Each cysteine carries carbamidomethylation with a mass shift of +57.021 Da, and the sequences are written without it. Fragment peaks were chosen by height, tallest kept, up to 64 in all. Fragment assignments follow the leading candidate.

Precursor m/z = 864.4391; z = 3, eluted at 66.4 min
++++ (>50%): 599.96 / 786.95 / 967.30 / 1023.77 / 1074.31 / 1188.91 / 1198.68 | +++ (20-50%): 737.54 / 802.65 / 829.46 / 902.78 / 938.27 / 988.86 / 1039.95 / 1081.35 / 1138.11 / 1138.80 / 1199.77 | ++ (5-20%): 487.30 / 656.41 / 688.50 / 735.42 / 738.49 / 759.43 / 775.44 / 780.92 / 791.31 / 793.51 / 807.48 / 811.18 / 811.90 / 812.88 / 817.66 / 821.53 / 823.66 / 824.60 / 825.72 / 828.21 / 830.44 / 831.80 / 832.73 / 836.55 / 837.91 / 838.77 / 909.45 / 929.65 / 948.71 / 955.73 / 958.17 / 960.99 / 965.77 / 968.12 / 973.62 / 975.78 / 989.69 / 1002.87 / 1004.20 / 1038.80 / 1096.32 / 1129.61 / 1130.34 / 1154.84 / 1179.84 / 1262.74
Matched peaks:
1188.91	y21²⁺
967.30	y17²⁺
1074.31	y19²⁺
599.96	y11²⁺
1023.77	y18²⁺
1198.68	y11
902.78	y16²⁺
737.54	y7
802.65	y14²⁺
1199.77	y11 isotope
1138.11	y20²⁺
656.41	y12²⁺
738.49	y7 isotope
759.43	y20³⁺
688.50	b12-H2O²⁺
836.55	y8
973.62	y9
1262.74	b11-H2O
Rank 1: SQTQTLESLEYIPQHVGAFSVEK (confidence 0.99)
Chemical formula: C115H179N29O39 | Theoretical neutral mass: 2590.2915 Da | Precursor mass error: +1.5 ppm | Explained intensity: 50% | Bond coverage: 12 of 22 | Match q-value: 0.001 | Protein's organism: Rattus norvegicus | Observed mass: 2590.295 Da | Order taken from the database: S1-Q2, S8-L9, E10-Y11, P13-Q14, G17-K23

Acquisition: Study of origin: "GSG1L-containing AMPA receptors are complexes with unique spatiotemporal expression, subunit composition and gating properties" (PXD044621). The biological material was derived from Rattus norvegicus. Conditions of this sample: material: brain membranes; extract: affinity purified protein complexes, in-gel tryptic digest. Proteins were digested with trypsin. Instrument of acquisition: LTQ Orbitrap Elite. Fragments were measured at unit resolution, so match them within 0.5 m/z.